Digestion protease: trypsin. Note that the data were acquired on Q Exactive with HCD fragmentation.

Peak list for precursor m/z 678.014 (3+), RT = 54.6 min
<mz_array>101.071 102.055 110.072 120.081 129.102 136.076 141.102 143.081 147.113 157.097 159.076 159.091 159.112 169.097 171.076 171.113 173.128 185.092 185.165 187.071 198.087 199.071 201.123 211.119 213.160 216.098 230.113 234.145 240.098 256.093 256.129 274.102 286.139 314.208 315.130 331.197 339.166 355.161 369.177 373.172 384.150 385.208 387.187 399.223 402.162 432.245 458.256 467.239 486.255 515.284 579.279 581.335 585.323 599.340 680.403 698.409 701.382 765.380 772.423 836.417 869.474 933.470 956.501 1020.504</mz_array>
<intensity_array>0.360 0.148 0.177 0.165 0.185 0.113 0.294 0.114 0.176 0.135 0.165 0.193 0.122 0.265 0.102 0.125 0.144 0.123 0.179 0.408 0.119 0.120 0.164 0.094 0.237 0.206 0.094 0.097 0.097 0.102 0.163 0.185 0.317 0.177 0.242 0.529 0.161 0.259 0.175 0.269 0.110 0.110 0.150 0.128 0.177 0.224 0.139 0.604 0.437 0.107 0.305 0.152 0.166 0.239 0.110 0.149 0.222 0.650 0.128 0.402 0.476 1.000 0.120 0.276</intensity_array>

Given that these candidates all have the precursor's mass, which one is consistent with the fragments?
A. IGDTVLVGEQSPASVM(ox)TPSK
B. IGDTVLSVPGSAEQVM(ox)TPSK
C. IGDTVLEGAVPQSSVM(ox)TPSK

Candidate A.

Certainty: confident
Marked peaks:
- 933.47: y9
- 765.38: y7
- 467.24: y9++
- 331.20: y3
- 869.47: y9-CH4SO
- 486.26: b5
- 187.07: int GE
- 836.42: y8
- 101.07: Imm-Q
- 286.14: b3
- 579.28: y5
- 141.10: int PA-CO
- 1020.50: y10
- 373.17: int GDTV
- 169.10: int PA
- 315.13: int GEQ
- 599.34: b6
- 213.16: int VL
- 432.25: y4
- 701.38: y7-CH4SO
- 216.10: int QS
- 129.10: y1-H2O
- 274.10: int GDT
- 185.17: int VL-CO
- 314.21: int TVL
- 402.16: int GEQS
- 147.11: y1
- 369.18: b4-H2O
- 159.08: int AS
- 201.12: int TV
- 256.13: int SPA
- 581.34: b6-H2O
- 387.19: b4
- 698.41: b7
- 102.06: Imm-E
- 173.13: int TV-CO
- 157.10: y3-H2O++
- 772.42: y8-CH4SO
- 399.22: int LVGE
- 171.11: b2
- 185.09: int SP
- 956.50: y10-CH4SO
- 198.09: int QS-H2O
- 680.40: b7-H2O
- 515.28: y5-CH4SO
- 256.09: int GDT-H2O
- 234.15: y2